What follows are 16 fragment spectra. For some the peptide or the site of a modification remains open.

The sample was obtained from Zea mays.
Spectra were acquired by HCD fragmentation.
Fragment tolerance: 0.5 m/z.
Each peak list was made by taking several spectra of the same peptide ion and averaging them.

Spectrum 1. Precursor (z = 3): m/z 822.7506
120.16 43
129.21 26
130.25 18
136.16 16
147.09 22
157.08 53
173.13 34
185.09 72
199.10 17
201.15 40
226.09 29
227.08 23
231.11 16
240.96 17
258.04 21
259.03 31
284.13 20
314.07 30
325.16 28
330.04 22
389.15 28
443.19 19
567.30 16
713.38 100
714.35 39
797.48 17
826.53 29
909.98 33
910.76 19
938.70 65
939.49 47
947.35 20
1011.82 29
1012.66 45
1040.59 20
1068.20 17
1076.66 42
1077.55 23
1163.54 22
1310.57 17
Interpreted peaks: 147.09 [y1 +K] | 389.15 [y3 +LE] | 713.38 [y6 +PQV] | 826.53 [y7 +I] | 1076.66 [y9 +HI] | 797.48 [y13++] | 938.70 [y16++ +GPE] | 1012.66 [y17++ +F] | 185.09 [b2 +LA] | 314.07 [b3 +E] | 443.19 [b4 +E] | 258.04 [y2-H2O] | 1068.20 [y18-H2O++] | 157.08 [a2] | 120.16 [immonium F] | 714.35 [y6 isotope] | 1077.55 [y9 isotope]
Putative IDs:
1) LAEEFGPEWAMQ[Deamidated]HIIPQVLEK 98%
Modified residues: deamidation on Q12; Elemental formula: C114H172N26O33S; Intensity explained: 54%

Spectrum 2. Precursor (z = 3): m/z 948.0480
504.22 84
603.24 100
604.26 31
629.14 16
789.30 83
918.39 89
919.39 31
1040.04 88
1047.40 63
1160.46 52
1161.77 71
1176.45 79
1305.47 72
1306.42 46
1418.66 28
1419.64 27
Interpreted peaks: 504.22 [y4] | 603.24 [y5 +V] | 789.30 [y7 +AD] | 918.39 [y8 +E] | 1047.40 [y9 +E] | 1176.45 [y10 +E] | 1305.47 [y11 +E] | 1418.66 [y12 +L] | 1040.04 [y18++] | 1161.77 [y20++ +ED] | 604.26 [y5 isotope] | 919.39 [y8 isotope] | 1306.42 [y11 isotope] | 1419.64 [y12 isotope]
Putative IDs:
1) GFGEEEDDDGDEELEEEEADVSNKR 90%
Modified residues: none; Elemental formula: C113H168N30O56; Intensity explained: 93%

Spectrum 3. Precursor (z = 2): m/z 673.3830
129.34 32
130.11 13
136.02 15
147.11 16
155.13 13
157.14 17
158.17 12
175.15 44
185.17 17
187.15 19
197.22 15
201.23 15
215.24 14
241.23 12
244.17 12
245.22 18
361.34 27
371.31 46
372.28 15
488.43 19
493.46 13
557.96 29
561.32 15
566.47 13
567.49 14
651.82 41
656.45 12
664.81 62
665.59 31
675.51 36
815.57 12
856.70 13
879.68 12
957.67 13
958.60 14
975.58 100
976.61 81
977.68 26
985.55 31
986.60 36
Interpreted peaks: 175.15 [y1 +R] | 361.34 [y3 +VS] | 561.32 [y5 +AE] | 975.58 [y9] | 488.43 [y9++] | 566.47 [y10++ +R] | 215.24 [b2 +IT] | 371.31 [b3 +R] | 985.55 [b9] | 493.46 [b9++] | 157.14 [y1-H2O] | 244.17 [y2-H2O] | 245.22 [y2-NH3] | 656.45 [y6-H2O] | 958.60 [y9-NH3] | 197.22 [b2-H2O] | 187.15 [a2] | 664.81 [p-H2O++] | 372.28 [b3 isotope]
Putative IDs:
1) ITRPGFLAEVSR 99%
Modified residues: none; Elemental formula: C60H100N18O17; Intensity explained: 51%

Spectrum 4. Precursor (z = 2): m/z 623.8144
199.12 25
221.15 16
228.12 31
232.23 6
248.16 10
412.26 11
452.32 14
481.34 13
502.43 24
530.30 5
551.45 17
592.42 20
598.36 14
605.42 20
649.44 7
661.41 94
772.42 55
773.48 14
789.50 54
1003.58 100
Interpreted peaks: 661.41 [y5] | 789.50 [y6 +Q] | 1003.58 [y8 +TI] | 502.43 [y8++] | 772.42 [y6-NH3] | 773.48 [y6-NH3 isotope]
Putative IDs:
1) GWTIQHVDYK 90%
Modified residues: none; Elemental formula: C58H83N15O16; Intensity explained: 62%

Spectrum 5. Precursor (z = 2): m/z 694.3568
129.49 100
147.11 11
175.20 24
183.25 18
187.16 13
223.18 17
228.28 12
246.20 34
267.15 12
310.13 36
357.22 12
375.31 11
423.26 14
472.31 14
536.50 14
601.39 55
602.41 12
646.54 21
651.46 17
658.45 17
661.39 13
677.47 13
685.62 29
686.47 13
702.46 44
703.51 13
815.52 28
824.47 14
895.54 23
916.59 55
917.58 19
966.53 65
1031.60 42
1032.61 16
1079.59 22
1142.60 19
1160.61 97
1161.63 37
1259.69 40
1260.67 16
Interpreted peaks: 175.20 [y1 +R] | 246.20 [y2 +A] | 375.31 [y3 +E] | 601.39 [y5 +PE] | 702.46 [y6 +T] | 815.52 [y7 +L] | 916.59 [y8 +T] | 1031.60 [y9 +D] | 1160.61 [y10 +E] | 1259.69 [y11 +V] | 228.28 [b2 +KV] | 472.31 [b4 +ED] | 1142.60 [b10] | 658.45 [a6] | 357.22 [b3 or y3-H2O] | 685.62 [p-H2O++] | 602.41 [y5 isotope] | 703.51 [y6 isotope] | 917.58 [y8 isotope] | 1032.61 [y9 isotope] | 1161.63 [y10 isotope] | 1260.67 [y11 isotope]
Putative IDs:
1) KVEDTLTPEEAR 99%
Modified residues: none; Elemental formula: C58H98N16O23; Intensity explained: 60%

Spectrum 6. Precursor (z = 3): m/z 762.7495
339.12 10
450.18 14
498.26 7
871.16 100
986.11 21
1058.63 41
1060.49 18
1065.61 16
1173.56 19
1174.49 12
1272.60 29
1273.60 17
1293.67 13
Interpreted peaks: 450.18 [y4] | 339.12 [y6++ +PE] | 1060.49 [y9 +IRD] | 1173.56 [y10 +L] | 1272.60 [y11 +V] | 871.16 [y15++] | 1058.63 [y18++ +FDL] | 1174.49 [y10 isotope] | 1273.60 [y11 isotope]
Putative IDs:
1) GLFDLLQNIVLIRDPEDSTK 90%
Modified residues: none; Elemental formula: C102H168N26O33; Intensity explained: 82%

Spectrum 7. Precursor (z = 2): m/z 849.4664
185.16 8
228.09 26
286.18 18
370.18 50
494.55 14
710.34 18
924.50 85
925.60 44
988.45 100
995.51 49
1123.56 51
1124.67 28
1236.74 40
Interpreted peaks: 988.45 [y8] | 710.34 [b7] | 370.18 [a4] | 494.55 [y8++ or b5-NH3]
Putative IDs:
1) GLNIIQAPLVDM[Oxidation]EIR 60%

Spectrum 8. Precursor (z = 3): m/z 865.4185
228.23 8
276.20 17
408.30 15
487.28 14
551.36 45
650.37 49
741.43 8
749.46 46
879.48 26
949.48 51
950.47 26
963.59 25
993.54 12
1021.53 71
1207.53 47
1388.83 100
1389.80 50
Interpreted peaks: 276.20 [y2 +KE] | 551.36 [y5 +SST] | 963.59 [y9] | 1388.83 [y14] | 487.28 [b4] | 749.46 [b6 +YV] | 949.48 [b8 +EA] | 650.37 [y6 or b5] | 950.47 [b8 isotope] | 1389.80 [y14 isotope]
Putative IDs:
1) HGEYYVEAAWPLGSAIEAVSSTKE 90%
Modified residues: none; Elemental formula: C117H172N28O39; Intensity explained: 69%

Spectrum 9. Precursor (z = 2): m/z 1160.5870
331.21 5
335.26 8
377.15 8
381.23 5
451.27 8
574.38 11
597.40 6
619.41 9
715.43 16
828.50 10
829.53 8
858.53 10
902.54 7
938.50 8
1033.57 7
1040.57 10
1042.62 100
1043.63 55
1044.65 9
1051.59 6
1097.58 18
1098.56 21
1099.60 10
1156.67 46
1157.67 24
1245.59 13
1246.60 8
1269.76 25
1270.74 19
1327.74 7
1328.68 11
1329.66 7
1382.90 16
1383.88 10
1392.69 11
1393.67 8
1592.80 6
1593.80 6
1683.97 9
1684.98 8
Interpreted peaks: 574.38 [y5] | 858.53 [y8 +VGQ] | 1042.62 [y10 +PS] | 1156.67 [y11 +N] | 1269.76 [y12 +L] | 1382.90 [y13 +L] | 1683.97 [y16 +TEA] | 451.27 [b4] | 938.50 [b9] | 1051.59 [b10 +L] | 619.41 [b6-H2O] | 1033.57 [b10-H2O] | 1043.63 [y10 isotope] | 1157.67 [y11 isotope] | 1270.74 [y12 isotope] | 1383.88 [y13 isotope] | 1684.98 [y16 isotope]
Putative IDs:
1) FTDSSVTEALLNPSVGQQAEVK 90%
Modified residues: none; Elemental formula: C100H162N26O37; Intensity explained: 63%

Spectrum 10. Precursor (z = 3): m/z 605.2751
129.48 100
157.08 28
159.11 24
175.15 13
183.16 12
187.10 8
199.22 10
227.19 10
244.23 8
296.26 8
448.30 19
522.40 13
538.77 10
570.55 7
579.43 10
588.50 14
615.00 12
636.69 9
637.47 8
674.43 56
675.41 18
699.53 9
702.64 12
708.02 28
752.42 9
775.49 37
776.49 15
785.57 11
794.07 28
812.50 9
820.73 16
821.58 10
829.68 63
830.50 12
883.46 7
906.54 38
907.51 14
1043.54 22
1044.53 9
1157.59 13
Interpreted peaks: 175.15 [y1 +R] | 448.30 [y4 +MAA] | 674.43 [y6 +PE] | 775.49 [y7 +T] | 906.54 [y8 +M] | 1043.54 [y9 +H] | 522.40 [y9++] | 1157.59 [y10 +N] | 579.43 [y10++] | 615.00 [y11++ +A] | 708.02 [y12++ +W] | 794.07 [y14++ +GD] | 829.68 [y15++ +A] | 157.08 [b2 +GV] | 570.55 [y10-H2O++] | 820.73 [b16++ or y15-H2O++] | 159.11 [immonium W] | 675.41 [y6 isotope] | 776.49 [y7 isotope] | 907.51 [y8 isotope] | 1044.53 [y9 isotope]
Putative IDs:
1) GVAGDWANHMTPEMAAR 99%
Modified residues: none; Elemental formula: C76H116N24O24S2; Intensity explained: 64%

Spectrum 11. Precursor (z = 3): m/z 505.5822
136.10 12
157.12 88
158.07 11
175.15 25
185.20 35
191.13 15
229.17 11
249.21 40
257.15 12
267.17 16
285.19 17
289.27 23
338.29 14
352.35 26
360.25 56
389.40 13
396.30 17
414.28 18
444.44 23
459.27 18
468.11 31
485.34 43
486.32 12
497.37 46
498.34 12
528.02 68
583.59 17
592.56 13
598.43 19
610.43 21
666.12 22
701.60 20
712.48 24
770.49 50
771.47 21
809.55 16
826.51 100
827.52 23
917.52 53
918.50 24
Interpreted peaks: 175.15 [y1 +R] | 289.27 [y3 +GG] | 360.25 [y4 +A] | 497.37 [y5 +H] | 249.21 [y5++] | 610.43 [y6 +I] | 770.49 [y7 +C[Carbamidomethyl]] | 917.52 [y8 +F] | 459.27 [y8++] | 528.02 [y9++ +H] | 352.35 [y9+++] | 592.56 [y10++ +E] | 666.12 [y11++ +F] | 701.60 [y12++ +A] | 468.11 [y12+++] | 185.20 [b2 +LA] | 598.43 [b5 +FEH] | 583.59 [y10-H2O++] | 157.12 [a2 or y1-H2O] | 444.44 [b7-H2O++ or y11+++] | 498.34 [y5 isotope] | 771.47 [y7 isotope] | 918.50 [y8 isotope]
Putative IDs:
1) LAFEHFC[Carbamidomethyl]IHAGGR 99%
Modified residues: carbamidomethylation on C7; Elemental formula: C68H99N21O17S; Intensity explained: 67%

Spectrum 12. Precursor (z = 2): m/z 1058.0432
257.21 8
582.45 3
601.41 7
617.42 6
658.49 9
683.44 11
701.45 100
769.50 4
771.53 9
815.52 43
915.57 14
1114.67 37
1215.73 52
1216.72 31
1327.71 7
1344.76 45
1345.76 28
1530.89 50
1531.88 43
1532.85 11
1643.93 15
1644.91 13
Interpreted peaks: 815.52 [y7] | 1114.67 [y10 +SLV] | 1215.73 [y11 +T] | 1344.76 [y12 +E] | 1530.89 [y13 +W] | 1643.93 [y14 +L] | 771.53 [b7] | 601.41 [b11++] | 683.44 [y6-NH3] | 1327.71 [y12-NH3] | 1216.72 [y11 isotope] | 1345.76 [y12 isotope] | 1531.88 [y13 isotope] | 1644.91 [y14 isotope]
Putative IDs:
1) GIIGMLWETSLVDPEEGIR 90%
Modified residues: none; Elemental formula: C94H151N23O30S; Intensity explained: 71%

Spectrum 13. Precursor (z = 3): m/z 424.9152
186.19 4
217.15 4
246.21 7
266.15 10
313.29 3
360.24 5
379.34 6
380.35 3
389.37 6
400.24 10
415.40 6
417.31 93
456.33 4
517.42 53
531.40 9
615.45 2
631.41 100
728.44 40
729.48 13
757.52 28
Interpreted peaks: 417.31 [y3 +IER] | 631.41 [y5 +DV] | 728.44 [y6 +P] | 757.52 [b7] | 379.34 [b7++] | 400.24 [y3-NH3] | 729.48 [y6 isotope]
Putative IDs:
1) KVGLFPDVIER 90%
Modified residues: none; Elemental formula: C59H97N15O16; Intensity explained: 71%

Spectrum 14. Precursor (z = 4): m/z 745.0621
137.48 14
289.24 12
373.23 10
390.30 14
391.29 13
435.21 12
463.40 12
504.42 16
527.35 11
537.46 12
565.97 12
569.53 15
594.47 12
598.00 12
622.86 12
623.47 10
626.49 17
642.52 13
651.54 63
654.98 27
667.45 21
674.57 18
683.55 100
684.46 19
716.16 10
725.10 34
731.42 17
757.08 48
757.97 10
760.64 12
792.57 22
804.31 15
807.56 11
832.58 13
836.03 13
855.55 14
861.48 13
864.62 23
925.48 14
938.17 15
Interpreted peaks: 289.24 [y3 +GGR] | 390.30 [y4 +T] | 527.35 [y5 +H] | 731.42 [y7 +GM[Oxidation]] | 925.48 [y9 +GH] | 463.40 [y9++] | 569.53 [y11++ +PD] | 598.00 [y12++ +G] | 626.49 [y13++ +G] | 683.55 [y15++ +GG] | 757.08 [y16++ +F] | 792.57 [y17++ +A] | 864.62 [y19++ +GS] | 938.17 [y20++ +F] | 373.23 [y4-NH3] | 651.54 [b6-H2O] | 674.57 [y6 or y15-H2O++]
Putative IDs:
1) FSSSIFGDDM[Oxidation]FGSAFGGGGPDGHGM[Oxidation]HTGGR 99%
Modified residues: oxidation on M10 and oxidation on M25; Elemental formula: C126H177N37O44S2; Intensity explained: 56%

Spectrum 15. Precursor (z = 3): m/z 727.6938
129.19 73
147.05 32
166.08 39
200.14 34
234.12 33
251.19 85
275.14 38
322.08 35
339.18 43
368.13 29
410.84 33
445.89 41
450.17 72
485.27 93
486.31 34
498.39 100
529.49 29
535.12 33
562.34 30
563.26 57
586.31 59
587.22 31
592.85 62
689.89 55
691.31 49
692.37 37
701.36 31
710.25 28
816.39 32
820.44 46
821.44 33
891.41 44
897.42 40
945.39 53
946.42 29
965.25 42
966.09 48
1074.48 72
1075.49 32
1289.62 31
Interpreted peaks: 147.05 [y1 +K] | 275.14 [y2 +K] | 485.27 [y4 +PL] | 586.31 [y5 +T] | 701.36 [y6 +D] | 816.39 [y7 +D] | 945.39 [y8 +E] | 1074.48 [y9 +E] | 966.09 [y17++] | 689.89 [y18+++ +H] | 251.19 [b2 +IH] | 322.08 [b3 +A] | 450.17 [b4 +Q] | 563.26 [b5 +I] | 691.31 [b6 +Q] | 820.44 [b7 +E] | 410.84 [b7++] | 891.41 [b8 +A] | 897.42 [b16++] | 529.49 [y9-NH3++] | 486.31 [y4 isotope] | 946.42 [y8 isotope] | 1075.49 [y9 isotope]
Putative IDs:
1) IHAQIQEASQ[Deamidated]EEDDTPLKK 75%
2) IHAQIQ[Deamidated]EASQEEDDTPLKK 20%
The site of the modification is ambiguous.

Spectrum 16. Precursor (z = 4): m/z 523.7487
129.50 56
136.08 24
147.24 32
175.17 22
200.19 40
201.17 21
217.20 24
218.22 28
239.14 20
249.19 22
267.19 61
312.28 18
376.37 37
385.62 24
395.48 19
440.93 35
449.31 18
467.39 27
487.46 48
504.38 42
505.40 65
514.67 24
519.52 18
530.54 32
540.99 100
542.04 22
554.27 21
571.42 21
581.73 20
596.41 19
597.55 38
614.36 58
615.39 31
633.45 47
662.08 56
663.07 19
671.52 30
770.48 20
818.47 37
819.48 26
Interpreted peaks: 147.24 [y1 +K] | 218.22 [y2 +A] | 217.20 [y4++ +TN] | 504.38 [y5 +A] | 633.45 [y6 +E] | 770.48 [y7 +H] | 671.52 [y12++] | 267.19 [b2 +HE] | 467.39 [b4 +TV] | 614.36 [b5 +F] | 376.37 [b6++ +H] | 440.93 [b7++ +E] | 505.40 [b8++ +E] | 540.99 [b9++ +A] | 597.55 [b10++ +I] | 662.08 [b11++ +E] | 487.46 [b12+++ +H] | 530.54 [b13+++ +E] | 554.27 [b14+++ +A] | 200.19 [y2-H2O] | 249.19 [b2-H2O] | 449.31 [b4-H2O] | 596.41 [b5-H2O] | 239.14 [a2] | 519.52 [p-H2O++++] | 615.39 [b5 isotope]
Putative IDs:
1) HETVFHEEAIEHEATNAK 99%
Modified residues: none; Elemental formula: C90H134N26O32; Intensity explained: 73%